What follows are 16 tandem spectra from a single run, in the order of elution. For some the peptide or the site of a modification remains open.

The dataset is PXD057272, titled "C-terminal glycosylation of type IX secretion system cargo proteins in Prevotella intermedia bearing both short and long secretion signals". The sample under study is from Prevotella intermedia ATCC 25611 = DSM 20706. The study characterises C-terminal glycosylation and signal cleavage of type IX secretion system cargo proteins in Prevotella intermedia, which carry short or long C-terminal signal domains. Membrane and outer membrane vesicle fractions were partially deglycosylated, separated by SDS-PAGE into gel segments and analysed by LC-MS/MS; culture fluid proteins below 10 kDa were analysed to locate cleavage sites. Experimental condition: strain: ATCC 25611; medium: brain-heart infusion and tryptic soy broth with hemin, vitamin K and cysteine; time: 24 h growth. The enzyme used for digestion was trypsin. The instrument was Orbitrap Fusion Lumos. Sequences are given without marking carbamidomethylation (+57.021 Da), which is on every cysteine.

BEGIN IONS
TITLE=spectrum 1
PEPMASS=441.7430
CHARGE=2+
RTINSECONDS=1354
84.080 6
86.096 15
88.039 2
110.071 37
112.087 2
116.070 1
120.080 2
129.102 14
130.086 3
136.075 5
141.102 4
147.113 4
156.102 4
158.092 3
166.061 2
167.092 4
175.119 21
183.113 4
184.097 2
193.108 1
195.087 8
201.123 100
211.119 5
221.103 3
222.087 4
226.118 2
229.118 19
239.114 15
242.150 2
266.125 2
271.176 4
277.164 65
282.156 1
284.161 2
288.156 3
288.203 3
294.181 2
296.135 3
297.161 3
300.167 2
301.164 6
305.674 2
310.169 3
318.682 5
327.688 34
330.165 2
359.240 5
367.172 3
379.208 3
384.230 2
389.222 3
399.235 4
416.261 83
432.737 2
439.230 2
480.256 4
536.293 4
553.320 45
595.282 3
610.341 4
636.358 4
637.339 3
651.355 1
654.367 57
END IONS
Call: DITHGAIR
How sure: 0.99
Mods: none; Elemental formula: C37H63N13O12; Bonds covered: 7 of 7
Peaks accounted for:
201.12 → a2
416.26 → y4
277.16 → y5^2
654.37 → y6
553.32 → y5
110.07 → imm H
327.69 → y6^2
175.12 → y1
229.12 → b2
86.10 → imm L/I
239.11 → internal-TH
195.09 → internal-HG
359.24 → y3
211.12 → internal-TH-CO
318.68 → y6-H2O^2
167.09 → internal-HG-CO
399.24 → y4-NH3
636.36 → y6-H2O
271.18 → y2-NH3
536.29 → y5-NH3
221.10 → internal-TH-H2O
637.34 → y6-NH3
367.17 → internal-THGA
379.21 → internal-HGAI
158.09 → y1-NH3
296.14 → internal-THG
595.28 → b6
288.20 → y2
384.23 → y7^2
266.13 → internal-HGA
112.09 → imm R-NH3
330.17 → b3
432.74 → precursor-H2O^2
88.04 → a1
242.15 → internal-GAI

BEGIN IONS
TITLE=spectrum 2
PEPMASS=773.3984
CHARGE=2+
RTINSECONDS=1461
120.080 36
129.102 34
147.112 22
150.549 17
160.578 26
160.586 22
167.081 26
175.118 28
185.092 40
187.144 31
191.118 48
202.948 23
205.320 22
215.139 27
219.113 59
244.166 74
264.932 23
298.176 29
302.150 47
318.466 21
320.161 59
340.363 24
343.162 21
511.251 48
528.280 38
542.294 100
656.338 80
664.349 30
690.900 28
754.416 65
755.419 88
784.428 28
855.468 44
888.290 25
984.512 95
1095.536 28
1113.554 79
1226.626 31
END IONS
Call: FATIEEAKNPNSPK
How sure: 0.50
Not ruled out: FATLEEAKNPNSPK, 0.50
Leucine and isoleucine cannot be told apart here.
Peaks accounted for (top candidate):
542.29 → y5
984.51 → y9
656.34 → y6
1113.55 → y10
244.17 → y2
219.11 → b2
320.16 → b3
191.12 → a2
302.15 → b3-H2O
855.47 → y8
185.09 → internal-SP
120.08 → imm F
129.10 → y1-H2O
1226.63 → y11
187.14 → internal-TI-CO
664.35 → y12^2
1095.54 → y10-H2O
784.43 → y7
215.14 → internal-TI
167.08 → internal-SP-H2O
147.11 → y1

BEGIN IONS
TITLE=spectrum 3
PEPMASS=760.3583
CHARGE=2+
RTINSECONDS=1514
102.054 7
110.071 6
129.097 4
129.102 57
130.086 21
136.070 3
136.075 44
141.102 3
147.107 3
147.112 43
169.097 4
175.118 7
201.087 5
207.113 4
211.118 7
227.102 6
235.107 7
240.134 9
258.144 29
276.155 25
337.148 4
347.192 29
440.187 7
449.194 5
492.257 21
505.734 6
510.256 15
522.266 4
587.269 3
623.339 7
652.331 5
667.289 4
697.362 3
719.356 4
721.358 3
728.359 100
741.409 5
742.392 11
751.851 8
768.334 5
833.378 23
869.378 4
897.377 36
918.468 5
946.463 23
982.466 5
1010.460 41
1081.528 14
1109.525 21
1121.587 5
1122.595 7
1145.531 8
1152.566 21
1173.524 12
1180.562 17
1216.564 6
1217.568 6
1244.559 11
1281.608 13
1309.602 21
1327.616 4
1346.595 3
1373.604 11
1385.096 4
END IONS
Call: AREYM(ox)TELYAEK
How sure: 0.99
Mods: oxidation on M5; Elemental formula: C66H102N16O23S; Bonds covered: 7 of 11; Protein: Fructose-1,6-bisphosphate aldolase, class II (fba, A0A2A6ECV4)
Peaks accounted for:
728.36 → precursor-CH4SO^2
129.10 → y1-H2O
136.08 → imm Y
147.11 → y1
1010.46 → b8
897.38 → b7
347.19 → y3
258.14 → y2-H2O
276.16 → y2
946.46 → b8-CH4SO
833.38 → b7-CH4SO
1109.53 → b9-CH4SO
1309.60 → b11-CH4SO
130.09 → y1-NH3
1180.56 → b10-CH4SO
510.26 → y4
1173.52 → b9
1373.60 → b11
1244.56 → b10
1145.53 → a9
751.85 → precursor-NH3^2
623.34 → y5
102.05 → imm E
211.12 → b2-NH3
235.11 → internal-YA
440.19 → b7-H2O^2
1217.57 → a10 iso1
1216.56 → a10
505.73 → b8^2
449.19 → b7^2
768.33 → b6
982.47 → a8
201.09 → internal-AE
207.11 → internal-YA-CO
667.29 → b5
869.38 → a7
587.27 → b9^2

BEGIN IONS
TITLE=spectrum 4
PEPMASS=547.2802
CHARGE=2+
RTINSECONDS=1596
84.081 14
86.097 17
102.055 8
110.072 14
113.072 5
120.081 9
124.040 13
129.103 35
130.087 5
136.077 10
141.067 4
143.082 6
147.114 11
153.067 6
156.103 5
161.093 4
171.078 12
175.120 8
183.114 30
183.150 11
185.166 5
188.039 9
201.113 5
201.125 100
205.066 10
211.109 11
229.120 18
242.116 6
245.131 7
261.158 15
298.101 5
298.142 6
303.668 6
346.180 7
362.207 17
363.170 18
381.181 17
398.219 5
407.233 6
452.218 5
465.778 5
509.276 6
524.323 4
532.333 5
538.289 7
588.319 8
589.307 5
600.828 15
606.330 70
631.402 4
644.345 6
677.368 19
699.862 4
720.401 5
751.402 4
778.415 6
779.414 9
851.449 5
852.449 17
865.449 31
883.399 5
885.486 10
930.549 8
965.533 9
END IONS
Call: EVSTAPFTNK
How sure: 0.99
Mods: none; Elemental formula: C48H76N12O17; Bonds covered: 8 of 9
Peaks accounted for:
201.13 → a2
606.33 → y5
129.10 → y1-H2O
865.45 → y8
677.37 → y6
229.12 → b2
363.17 → internal-FTN
362.21 → y3
261.16 → y2
84.08 → imm K-NH3
211.11 → b2-H2O
147.11 → y1
120.08 → imm F
102.06 → a1
588.32 → y5-H2O
346.18 → internal-PFT
245.13 → internal-PF
303.67 → y5^2
778.42 → y7
298.14 → b3-H2O
509.28 → y4
130.09 → y1-NH3
589.31 → y5-NH3

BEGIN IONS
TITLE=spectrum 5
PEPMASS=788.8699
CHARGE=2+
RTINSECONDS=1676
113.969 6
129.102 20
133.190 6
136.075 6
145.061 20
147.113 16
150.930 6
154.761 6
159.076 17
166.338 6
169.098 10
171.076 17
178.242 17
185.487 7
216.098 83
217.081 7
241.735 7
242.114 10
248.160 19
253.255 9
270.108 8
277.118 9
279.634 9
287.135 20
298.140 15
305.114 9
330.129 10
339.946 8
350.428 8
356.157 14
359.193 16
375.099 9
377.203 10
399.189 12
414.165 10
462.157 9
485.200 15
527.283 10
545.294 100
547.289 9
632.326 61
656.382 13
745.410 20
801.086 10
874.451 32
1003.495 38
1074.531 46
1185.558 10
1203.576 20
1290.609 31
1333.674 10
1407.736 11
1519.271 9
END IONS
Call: SGAASEAEELSPAETK
How sure: 0.99
Mods: none; Elemental formula: C64H105N17O29; Bonds covered: 13 of 15
Peaks accounted for:
545.29 → y5
216.10 → b3
632.33 → y6
1074.53 → y10
1003.50 → y9
874.45 → y8
1290.61 → y12
1203.58 → y11
745.41 → y7
145.06 → b2
129.10 → y1-H2O
287.14 → b4
248.16 → y2
159.08 → internal-AS
147.11 → y1
359.19 → y3-H2O
298.14 → internal-PAE
485.20 → b6-H2O
356.16 → b5-H2O
399.19 → internal-PAET
527.28 → y5-H2O
377.20 → y3
1185.56 → y11-H2O
169.10 → internal-PA
330.13 → internal-EAE
217.08 → internal-SE

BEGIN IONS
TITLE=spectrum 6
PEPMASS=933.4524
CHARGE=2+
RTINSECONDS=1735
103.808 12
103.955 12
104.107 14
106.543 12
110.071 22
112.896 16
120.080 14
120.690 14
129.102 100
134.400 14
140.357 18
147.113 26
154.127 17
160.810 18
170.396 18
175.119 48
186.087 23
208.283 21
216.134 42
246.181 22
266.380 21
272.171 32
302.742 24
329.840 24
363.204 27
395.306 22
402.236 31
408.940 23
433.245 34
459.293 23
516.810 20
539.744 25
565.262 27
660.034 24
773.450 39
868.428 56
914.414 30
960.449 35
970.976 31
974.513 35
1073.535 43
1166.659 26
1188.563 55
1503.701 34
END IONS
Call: SKFSDIDLNTEQGQQR
How sure: 0.90
Mods: none; Elemental formula: C77H124N24O30; Bonds covered: 7 of 15; Protein: TetR/AcrR family transcriptional regulator (CTI18_11960, A0A2G8I828)
Peaks accounted for:
1188.56 → y10
175.12 → y1
1073.54 → y9
216.13 → b2
960.45 → y8
1503.70 → y13
565.26 → b5
363.20 → b3
120.08 → imm F

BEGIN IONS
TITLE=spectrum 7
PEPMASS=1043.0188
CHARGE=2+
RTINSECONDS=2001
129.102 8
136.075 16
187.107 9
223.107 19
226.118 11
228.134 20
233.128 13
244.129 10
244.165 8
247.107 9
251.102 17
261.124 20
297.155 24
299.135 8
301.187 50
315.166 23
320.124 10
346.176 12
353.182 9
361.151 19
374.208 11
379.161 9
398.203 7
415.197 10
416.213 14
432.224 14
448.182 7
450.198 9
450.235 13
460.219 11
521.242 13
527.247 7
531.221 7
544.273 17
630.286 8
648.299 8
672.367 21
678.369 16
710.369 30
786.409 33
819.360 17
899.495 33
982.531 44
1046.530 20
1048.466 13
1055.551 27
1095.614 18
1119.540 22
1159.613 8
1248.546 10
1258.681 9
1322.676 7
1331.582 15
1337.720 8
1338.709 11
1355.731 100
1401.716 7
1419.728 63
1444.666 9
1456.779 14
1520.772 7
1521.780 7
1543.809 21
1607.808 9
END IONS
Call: AGVSYSTPYIM(ox)INKQDGPK
How sure: 0.99
Mods: oxidation on M11; Elemental formula: C92H145N23O30S; Bonds covered: 15 of 18
Peaks accounted for:
1355.73 → y12-CH4SO
1419.73 → y12
301.19 → y3
982.53 → y9-CH4SO
786.41 → y7
899.50 → y8
710.37 → y12^2
297.16 → b4-H2O
315.17 → b4
1543.81 → y14-CH4SO
672.37 → y6
1046.53 → y9
228.13 → b3
261.12 → internal-PY
223.11 → internal-SY-CO
1095.61 → y10-CH4SO
544.27 → y5
251.10 → internal-SY
678.37 → y12-CH4SO^2
136.08 → imm Y
1456.78 → y13-CH4SO
416.21 → y4
521.24 → internal-PYIM(ox)
233.13 → internal-PY-CO
226.12 → internal-GVS-H2O
460.22 → b5-H2O
374.21 → internal-PYI
244.13 → internal-GVS
1258.68 → y11-CH4SO
187.11 → internal-VS
1607.81 → y14
1159.61 → y10
129.10 → y1-H2O
244.17 → y2
648.30 → b7-H2O
1521.78 → y13 iso1
1520.77 → y13
398.20 → y4-H2O
1401.72 → y12-H2O
527.25 → y5-NH3
1322.68 → y11

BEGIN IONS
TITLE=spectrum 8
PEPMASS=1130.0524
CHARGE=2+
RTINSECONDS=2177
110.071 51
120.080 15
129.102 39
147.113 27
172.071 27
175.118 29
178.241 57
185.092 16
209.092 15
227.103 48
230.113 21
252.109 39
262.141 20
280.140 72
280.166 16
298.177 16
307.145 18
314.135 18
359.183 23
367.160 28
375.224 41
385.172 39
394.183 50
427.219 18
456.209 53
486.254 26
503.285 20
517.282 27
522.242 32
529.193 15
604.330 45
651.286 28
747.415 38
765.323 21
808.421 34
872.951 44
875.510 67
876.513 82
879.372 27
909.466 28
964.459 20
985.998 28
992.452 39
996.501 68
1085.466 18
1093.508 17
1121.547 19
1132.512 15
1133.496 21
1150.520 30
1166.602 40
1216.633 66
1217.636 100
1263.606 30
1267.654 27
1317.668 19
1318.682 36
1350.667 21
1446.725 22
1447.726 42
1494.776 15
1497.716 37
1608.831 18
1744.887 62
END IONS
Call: AAHNQENGGLTGISTGFTQLDK
How sure: 0.99
Mods: none; Elemental formula: C95H151N29O35; Bonds covered: 17 of 21
Peaks accounted for:
280.14 → b3
996.50 → y9
110.07 → imm H
394.18 → b4
604.33 → y5
375.22 → y3
1166.60 → y11
129.10 → y1-H2O
992.45 → b10
252.11 → internal-HN
808.42 → y7
522.24 → b5
1263.61 → b13
1150.52 → b12
909.47 → y8
651.29 → b6
879.37 → b9
147.11 → y1
1267.65 → y12
486.25 → y4-NH3
230.11 → internal-TQ
765.32 → b7
1133.50 → b12-NH3
262.14 → y2
964.46 → a10
503.29 → y4
1121.55 → precursor-NH3^2
1608.83 → y16
1093.51 → b11
1132.51 → b12-H2O
120.08 → imm F
1494.78 → y15
Likely interfering peptide: NGDPEPSIETPEDKPNFTLR, charge 2, m/z 1128.54; its peaks: b2 172.07, y1 175.12, y6 747.42, y7 875.51, y10 1216.63, y12 1446.73

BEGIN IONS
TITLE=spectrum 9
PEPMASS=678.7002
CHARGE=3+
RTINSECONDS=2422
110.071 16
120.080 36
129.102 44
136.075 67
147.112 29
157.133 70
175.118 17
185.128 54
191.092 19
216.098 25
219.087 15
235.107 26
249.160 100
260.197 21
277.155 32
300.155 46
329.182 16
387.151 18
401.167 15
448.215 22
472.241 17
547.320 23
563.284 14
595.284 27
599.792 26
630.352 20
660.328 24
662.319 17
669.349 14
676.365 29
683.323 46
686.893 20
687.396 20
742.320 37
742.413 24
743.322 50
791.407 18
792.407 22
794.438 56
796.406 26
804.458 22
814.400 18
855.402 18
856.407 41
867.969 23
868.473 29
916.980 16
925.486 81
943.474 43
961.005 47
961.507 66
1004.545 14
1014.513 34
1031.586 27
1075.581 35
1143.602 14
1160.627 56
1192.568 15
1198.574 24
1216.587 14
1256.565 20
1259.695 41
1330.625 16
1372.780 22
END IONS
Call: IADFSQLVENLKETGNKK
How sure: 0.99
Mods: none; Elemental formula: C89H148N24O30; Bonds covered: 12 of 17
Peaks accounted for:
925.49 → y16^2
157.13 → a2
961.51 → y17^2 iso1
1160.63 → y10
794.44 → y14^2
185.13 → b2
961.01 → y17^2
300.16 → b3
129.10 → y1-H2O
1259.70 → y11
120.08 → imm F
868.47 → y15^2 iso1
147.11 → y1
676.37 → y6
1031.59 → y9
742.41 → y13-NH3^2
867.97 → y15^2
547.32 → y5
1372.78 → y12
804.46 → y7
630.35 → y11^2
687.40 → y12^2 iso1
686.89 → y12^2
662.32 → b6
916.98 → y16-NH3^2
329.18 → internal-SQL
1143.60 → y10-NH3

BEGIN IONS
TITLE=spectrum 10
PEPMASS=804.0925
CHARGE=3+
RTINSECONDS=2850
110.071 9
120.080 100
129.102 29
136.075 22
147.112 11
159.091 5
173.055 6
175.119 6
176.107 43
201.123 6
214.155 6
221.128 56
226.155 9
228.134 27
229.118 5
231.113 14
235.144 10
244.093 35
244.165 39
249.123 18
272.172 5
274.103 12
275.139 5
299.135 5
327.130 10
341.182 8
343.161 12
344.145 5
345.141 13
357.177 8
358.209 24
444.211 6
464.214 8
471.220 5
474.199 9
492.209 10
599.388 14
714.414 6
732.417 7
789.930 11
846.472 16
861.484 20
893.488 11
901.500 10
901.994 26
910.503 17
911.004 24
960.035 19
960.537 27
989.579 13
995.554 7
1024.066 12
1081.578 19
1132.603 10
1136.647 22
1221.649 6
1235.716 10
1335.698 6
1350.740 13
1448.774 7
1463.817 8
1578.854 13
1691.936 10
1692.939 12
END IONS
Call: FTDGAVQLDLDVFKFDKINPK
How sure: 0.99
Mods: none; Elemental formula: C112H172N26O33; Bonds covered: 18 of 20
Peaks accounted for:
120.08 → imm F
221.13 → a2
244.17 → y2
244.09 → internal-DGA
129.10 → y1-H2O
228.13 → internal-VQ
960.54 → y16^2 iso1
901.99 → y15-NH3^2
358.21 → y3
911.00 → y15^2 iso1
1136.65 → y9
861.48 → y7
1081.58 → y19^2
960.04 → y16^2
249.12 → b2
910.50 → y15^2
846.47 → y14^2
599.39 → y5
231.11 → b2-H2O
1350.74 → y11
345.14 → internal-TDGA
989.58 → y8
1578.85 → y13
274.10 → internal-TDG
343.16 → internal-DGAV
1024.07 → y18^2
1692.94 → y14 iso1
789.93 → y13^2
147.11 → y1
1235.72 → y10
901.50 → y15-H2O^2
492.21 → b5
1691.94 → y14
474.20 → b5-H2O
226.16 → y2-H2O
1463.82 → y12
357.18 → internal-QLD
464.21 → a5
341.18 → y3-NH3
732.42 → y12^2
995.55 → y17^2
714.41 → y6
173.06 → internal-DG
201.12 → internal-LD-CO
229.12 → internal-LD
344.15 → internal-DLD

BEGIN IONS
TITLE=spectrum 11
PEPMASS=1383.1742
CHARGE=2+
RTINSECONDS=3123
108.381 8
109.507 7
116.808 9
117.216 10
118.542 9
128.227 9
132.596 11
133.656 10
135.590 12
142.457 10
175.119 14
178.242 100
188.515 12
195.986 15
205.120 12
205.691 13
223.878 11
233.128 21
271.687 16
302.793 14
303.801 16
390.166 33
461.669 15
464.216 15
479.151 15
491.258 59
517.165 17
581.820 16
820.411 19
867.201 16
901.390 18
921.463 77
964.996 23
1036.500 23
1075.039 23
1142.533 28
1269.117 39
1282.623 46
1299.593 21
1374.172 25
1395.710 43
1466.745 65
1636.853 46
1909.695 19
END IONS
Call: EVPYEGYGPHGIAIFVDTLTDNTTR
How sure: 0.90
Mods: none; Elemental formula: C124H185N31O41; Bonds covered: 9 of 24
Peaks accounted for:
921.46 → y8
1466.75 → y13
491.26 → y4
1636.85 → y15
1282.62 → y11
1395.71 → y12
1269.12 → y23^2
390.17 → internal-PYE
1374.17 → precursor-H2O^2
1299.59 → b12
820.41 → y7
175.12 → y1

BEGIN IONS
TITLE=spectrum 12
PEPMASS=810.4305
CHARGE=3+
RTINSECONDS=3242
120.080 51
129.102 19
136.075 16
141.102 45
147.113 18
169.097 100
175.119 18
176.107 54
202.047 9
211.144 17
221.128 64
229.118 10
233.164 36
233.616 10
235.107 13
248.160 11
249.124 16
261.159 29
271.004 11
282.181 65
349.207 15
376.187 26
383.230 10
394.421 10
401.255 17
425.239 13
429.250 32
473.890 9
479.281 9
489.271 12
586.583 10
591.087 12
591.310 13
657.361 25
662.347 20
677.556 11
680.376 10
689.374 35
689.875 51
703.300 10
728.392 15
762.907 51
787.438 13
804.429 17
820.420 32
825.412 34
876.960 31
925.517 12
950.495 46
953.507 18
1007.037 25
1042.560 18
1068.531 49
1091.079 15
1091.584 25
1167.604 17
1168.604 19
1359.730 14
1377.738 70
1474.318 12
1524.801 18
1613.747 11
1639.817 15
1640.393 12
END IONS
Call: FTPALFIDFPLVDKYANGATTK
How sure: 0.99
Mods: none; Elemental formula: C116H173N25O32; Bonds covered: 17 of 21
Peaks accounted for:
169.10 → internal-PA
1377.74 → y13
282.18 → internal-PAL
221.13 → a2
120.08 → imm F
762.91 → y14^2
689.88 → y13^2 iso1
1068.53 → y10
950.50 → y17^2
141.10 → internal-PA-CO
233.16 → internal-LF-CO
689.37 → y13^2
825.41 → y8
429.25 → internal-PALF
820.42 → y15^2
876.96 → y16^2
261.16 → internal-LF
376.19 → internal-FID
1007.04 → y18^2
1091.58 → y20^2 iso1
657.36 → internal-PALFID
662.35 → y7
129.10 → y1-H2O
1168.60 → y11 iso1
147.11 → y1
953.51 → y9
1042.56 → y19^2
1524.80 → y14
1167.60 → y11
211.14 → internal-PL
804.43 → precursor-H2O^3
249.12 → b2
136.08 → imm Y
1639.82 → y15
349.21 → y3
1091.08 → y20^2
1359.73 → y13-H2O
425.24 → internal-PLVD
591.31 → y6
235.11 → internal-YA
489.27 → internal-LFID
248.16 → y2
383.23 → internal-TPAL
229.12 → internal-ID
680.38 → y13-H2O^2

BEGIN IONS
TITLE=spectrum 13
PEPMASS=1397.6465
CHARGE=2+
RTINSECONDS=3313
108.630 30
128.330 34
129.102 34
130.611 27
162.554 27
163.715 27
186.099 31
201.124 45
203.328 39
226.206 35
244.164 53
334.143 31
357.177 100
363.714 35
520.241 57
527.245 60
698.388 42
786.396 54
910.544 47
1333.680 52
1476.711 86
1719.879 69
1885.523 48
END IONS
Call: DLQYYCMTPYDASFEGVHILFPK
How sure: 0.60
Not ruled out: none of these, 0.40
Peaks accounted for:
357.18 → b3
1719.88 → y15
520.24 → b4
244.16 → y2
910.54 → y8
201.12 → a2
129.10 → y1-H2O

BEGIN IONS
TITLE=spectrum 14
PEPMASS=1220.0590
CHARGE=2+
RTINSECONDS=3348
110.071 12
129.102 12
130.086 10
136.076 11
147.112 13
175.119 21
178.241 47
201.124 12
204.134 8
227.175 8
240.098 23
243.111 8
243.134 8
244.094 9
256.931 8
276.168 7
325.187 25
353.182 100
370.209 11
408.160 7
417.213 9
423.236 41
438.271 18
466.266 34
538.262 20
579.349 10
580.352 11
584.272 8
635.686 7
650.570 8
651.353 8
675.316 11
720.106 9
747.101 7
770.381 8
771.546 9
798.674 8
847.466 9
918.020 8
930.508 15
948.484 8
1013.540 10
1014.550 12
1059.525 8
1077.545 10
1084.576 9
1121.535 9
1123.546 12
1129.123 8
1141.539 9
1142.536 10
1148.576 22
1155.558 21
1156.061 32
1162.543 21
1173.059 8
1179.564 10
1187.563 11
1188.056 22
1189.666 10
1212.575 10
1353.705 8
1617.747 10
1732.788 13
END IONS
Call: QQLLLDDSEHAM(ox)M(ox)MLLDFTR
How sure: 0.35
Not ruled out: QQLLLDDSEHAM(ox)MM(ox)LLDFTR, 0.35; QQLLLDDSEHAMM(ox)M(ox)LLDFTR, 0.20
These differ only in where the modification sits.
Peaks accounted for (top candidate):
353.18 → b3-NH3
423.24 → y3
466.27 → b4-NH3
1156.06 → y19^2
240.10 → b2-NH3
175.12 → y1
1162.54 → b10-NH3
538.26 → y4
110.07 → imm H
370.21 → b3
1179.56 → b10
579.35 → b5-NH3
651.35 → y5
276.17 → y2

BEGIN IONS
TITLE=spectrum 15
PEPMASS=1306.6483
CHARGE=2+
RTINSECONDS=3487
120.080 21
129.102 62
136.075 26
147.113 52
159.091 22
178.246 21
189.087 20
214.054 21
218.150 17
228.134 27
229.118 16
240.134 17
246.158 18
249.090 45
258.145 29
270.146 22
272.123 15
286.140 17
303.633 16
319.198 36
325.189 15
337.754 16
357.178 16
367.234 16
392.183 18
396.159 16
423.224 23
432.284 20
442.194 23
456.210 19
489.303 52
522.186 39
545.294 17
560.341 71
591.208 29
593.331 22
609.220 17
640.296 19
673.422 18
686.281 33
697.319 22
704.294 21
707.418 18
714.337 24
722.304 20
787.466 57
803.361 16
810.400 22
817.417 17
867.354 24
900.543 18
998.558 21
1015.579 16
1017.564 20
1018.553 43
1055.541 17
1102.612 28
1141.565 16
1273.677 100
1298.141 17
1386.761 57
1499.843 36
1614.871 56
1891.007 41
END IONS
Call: TM(ox)TGDSIYIDILGNSDLNIAGLTAK
How sure: 0.90
Mods: oxidation on M2; Elemental formula: C112H186N28O41S; Bonds covered: 18 of 24
Peaks accounted for:
1273.68 → y13
560.34 → y6
129.10 → y1-H2O
1386.76 → y14
787.47 → y8
1614.87 → y16
147.11 → y1
489.30 → y5
249.09 → b2
1891.01 → y18
522.19 → b5
1499.84 → y15
319.20 → y3
591.21 → b6-H2O
1102.61 → y11
228.13 → internal-LN
136.08 → imm Y
867.35 → b8-H2O
704.29 → b7-H2O
998.56 → y10-NH3
722.30 → b7
432.28 → y4
673.42 → y7
392.18 → internal-YID
218.15 → y2
286.14 → b3-CH4SO
609.22 → b6
1298.14 → precursor-NH3^2
1015.58 → y10
229.12 → internal-ID

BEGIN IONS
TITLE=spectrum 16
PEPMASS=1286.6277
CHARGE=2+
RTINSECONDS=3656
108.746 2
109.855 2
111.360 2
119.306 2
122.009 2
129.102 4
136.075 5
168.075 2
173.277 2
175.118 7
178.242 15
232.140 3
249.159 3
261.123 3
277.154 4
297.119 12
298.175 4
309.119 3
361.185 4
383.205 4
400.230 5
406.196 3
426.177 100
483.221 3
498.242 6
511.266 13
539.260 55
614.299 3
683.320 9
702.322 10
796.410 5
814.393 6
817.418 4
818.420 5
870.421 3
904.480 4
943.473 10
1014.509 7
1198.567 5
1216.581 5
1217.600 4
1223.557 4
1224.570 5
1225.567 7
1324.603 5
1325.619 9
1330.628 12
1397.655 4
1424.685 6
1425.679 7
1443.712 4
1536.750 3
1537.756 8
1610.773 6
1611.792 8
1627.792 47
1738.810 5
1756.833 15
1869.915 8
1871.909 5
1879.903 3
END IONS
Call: QWQIYIEPSINWAFLGQHEGR
How sure: 0.90
Mods: none; Elemental formula: C120H170N32O32; Bonds covered: 9 of 20
Peaks accounted for:
426.18 → b3-NH3
539.26 → b4-NH3
702.32 → b5-NH3
943.47 → y8
683.32 → y6
1611.79 → y14
1014.51 → y9
175.12 → y1
498.24 → y4
136.08 → imm Y
796.41 → y7
277.15 → internal-IY
361.19 → y3
298.18 → internal-PSI
249.16 → internal-IY-CO
406.20 → internal-YIE
232.14 → y2